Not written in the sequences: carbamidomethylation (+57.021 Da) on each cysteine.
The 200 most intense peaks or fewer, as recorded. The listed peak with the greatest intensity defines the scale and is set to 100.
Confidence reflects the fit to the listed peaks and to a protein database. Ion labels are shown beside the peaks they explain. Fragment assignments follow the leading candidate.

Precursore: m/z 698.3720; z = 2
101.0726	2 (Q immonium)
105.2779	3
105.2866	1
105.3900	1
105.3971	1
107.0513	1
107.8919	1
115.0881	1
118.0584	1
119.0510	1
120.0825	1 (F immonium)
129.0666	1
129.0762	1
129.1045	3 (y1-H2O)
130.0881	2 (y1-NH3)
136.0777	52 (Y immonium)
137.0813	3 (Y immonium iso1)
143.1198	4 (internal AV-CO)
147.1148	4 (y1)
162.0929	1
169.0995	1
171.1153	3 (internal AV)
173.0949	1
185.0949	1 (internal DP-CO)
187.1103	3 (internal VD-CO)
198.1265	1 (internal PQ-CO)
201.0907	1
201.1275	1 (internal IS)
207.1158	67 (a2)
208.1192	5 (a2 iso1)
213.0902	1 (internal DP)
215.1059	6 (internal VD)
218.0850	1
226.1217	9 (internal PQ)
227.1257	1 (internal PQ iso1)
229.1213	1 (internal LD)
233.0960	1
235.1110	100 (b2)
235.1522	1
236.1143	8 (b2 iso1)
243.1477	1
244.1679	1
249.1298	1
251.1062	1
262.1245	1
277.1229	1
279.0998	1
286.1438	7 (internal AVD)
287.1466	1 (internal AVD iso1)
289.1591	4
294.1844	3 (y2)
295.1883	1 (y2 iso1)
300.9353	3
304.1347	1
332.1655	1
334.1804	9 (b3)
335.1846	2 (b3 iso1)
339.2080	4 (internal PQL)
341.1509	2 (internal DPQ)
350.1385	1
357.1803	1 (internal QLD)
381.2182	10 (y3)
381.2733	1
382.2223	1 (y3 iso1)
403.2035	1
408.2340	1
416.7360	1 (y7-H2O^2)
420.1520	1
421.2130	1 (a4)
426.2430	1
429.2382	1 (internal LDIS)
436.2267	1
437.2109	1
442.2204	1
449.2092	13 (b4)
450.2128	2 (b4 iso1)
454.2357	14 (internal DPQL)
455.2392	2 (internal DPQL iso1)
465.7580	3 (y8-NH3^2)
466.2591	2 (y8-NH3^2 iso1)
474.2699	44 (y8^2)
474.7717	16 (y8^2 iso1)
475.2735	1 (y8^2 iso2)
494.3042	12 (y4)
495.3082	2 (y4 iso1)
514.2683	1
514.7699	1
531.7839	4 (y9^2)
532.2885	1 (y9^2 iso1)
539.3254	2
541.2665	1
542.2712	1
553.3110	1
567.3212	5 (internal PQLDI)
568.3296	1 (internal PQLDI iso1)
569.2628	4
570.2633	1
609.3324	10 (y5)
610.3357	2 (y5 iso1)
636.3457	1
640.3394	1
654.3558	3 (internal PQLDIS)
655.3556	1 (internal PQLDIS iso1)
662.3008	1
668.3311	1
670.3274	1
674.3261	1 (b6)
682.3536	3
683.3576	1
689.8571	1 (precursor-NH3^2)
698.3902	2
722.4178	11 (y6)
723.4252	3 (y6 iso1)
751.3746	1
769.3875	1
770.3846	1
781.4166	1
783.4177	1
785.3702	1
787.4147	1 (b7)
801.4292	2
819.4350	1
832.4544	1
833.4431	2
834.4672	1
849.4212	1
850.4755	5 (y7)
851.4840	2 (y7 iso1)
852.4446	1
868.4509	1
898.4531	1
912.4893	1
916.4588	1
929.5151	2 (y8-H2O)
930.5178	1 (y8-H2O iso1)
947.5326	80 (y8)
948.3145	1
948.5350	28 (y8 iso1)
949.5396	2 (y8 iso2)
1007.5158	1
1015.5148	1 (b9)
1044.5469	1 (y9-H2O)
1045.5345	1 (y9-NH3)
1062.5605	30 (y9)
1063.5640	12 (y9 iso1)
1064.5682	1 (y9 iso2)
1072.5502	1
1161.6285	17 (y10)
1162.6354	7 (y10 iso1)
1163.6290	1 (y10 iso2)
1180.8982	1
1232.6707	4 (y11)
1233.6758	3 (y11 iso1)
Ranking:
#1 YAVDPQLDISFK (99%)
Modified residues: none
Calculated monoisotopic mass: 1394.7082 Da
Mass error: +15.2 ppm
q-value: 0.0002
Precursor neutral mass: 1394.729 Da

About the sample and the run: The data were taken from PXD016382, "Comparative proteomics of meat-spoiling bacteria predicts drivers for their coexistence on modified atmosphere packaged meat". The sample: material: bacterial cells; medium: meat simulation medium; time: exponential growth phase. The peptides come from proteins digested with trypsin. Data were collected with HCD fragmentation on Q Exactive HF-X.